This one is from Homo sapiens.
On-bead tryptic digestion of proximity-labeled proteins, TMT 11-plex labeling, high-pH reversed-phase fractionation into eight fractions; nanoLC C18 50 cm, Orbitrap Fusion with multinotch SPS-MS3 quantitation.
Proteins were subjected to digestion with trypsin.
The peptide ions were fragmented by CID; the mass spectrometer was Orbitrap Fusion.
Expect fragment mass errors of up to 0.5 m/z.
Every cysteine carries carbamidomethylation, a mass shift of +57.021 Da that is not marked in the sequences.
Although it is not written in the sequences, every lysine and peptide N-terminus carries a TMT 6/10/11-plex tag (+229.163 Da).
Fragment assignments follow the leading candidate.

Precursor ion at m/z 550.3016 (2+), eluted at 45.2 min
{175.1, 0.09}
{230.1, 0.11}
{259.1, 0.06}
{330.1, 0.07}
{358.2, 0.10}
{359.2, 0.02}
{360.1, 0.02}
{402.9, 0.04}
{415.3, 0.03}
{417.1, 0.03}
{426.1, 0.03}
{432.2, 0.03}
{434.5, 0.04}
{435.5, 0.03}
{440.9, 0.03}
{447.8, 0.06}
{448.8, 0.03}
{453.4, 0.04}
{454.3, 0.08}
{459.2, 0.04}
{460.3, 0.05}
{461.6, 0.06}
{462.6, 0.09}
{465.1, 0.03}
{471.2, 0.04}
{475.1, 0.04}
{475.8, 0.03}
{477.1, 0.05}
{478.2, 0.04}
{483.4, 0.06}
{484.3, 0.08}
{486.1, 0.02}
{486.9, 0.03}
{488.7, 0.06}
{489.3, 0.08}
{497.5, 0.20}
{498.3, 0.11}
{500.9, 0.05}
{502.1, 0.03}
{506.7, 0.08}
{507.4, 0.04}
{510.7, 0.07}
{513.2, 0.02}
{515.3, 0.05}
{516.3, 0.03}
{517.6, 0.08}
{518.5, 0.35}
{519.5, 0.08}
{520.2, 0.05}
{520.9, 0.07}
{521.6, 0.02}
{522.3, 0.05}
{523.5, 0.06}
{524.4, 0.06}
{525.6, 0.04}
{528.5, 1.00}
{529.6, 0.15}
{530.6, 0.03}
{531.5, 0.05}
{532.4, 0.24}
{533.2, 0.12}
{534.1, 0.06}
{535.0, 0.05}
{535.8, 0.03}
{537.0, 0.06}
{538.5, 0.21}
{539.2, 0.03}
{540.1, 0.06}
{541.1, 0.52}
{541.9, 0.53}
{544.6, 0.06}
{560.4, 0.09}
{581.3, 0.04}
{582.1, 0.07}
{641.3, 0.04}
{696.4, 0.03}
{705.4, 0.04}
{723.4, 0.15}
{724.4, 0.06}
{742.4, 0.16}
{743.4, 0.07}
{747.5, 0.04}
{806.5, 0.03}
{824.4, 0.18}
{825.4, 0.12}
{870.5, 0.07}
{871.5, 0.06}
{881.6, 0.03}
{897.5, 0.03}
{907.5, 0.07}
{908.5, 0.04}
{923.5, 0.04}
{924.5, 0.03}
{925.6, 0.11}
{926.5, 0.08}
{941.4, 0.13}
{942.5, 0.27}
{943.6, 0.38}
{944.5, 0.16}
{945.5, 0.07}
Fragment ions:
175.1: y1
641.3: y5
742.4: y6
358.2: b1
459.2: b2
560.4: b3
723.4: b4
824.4: b5
925.6: b6
259.1: y2-NH3
522.3: y4-H2O
705.4: b4-H2O
806.5: b5-H2O
907.5: b6-H2O
532.4: a3
541.1: p-H2O^2+
743.4: y6 isotope
825.4: b5 isotope
926.5: b6 isotope
Hits:
#1 QTTYTTR [98%]
Calculated mass: 1098.5872 Da
Precursor mass error: +1.3 ppm
Matched intensity: 24%
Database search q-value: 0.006
Protein match: Cation-independent mannose-6-phosphate receptor (IGF2R, P11717)
Neutral mass: 1098.589 Da